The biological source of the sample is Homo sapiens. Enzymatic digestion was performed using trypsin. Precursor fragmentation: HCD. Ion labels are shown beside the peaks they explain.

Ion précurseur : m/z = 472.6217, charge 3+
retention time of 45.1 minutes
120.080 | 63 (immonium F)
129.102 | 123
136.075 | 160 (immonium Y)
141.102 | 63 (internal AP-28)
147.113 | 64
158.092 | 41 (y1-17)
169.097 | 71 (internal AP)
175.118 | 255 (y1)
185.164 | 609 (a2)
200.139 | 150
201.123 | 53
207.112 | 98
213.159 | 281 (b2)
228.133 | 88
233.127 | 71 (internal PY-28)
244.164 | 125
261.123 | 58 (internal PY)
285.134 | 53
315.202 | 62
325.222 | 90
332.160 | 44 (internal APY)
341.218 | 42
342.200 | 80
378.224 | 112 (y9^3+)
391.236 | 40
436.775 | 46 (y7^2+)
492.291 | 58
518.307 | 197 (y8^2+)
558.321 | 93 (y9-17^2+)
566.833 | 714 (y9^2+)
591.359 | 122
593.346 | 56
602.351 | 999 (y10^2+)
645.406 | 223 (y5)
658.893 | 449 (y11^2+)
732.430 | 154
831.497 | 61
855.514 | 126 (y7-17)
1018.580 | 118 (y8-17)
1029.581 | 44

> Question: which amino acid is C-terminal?
The residue is arginine (R).

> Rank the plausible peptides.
{"VLAPYARPIFLR": "almost certain, 99%"}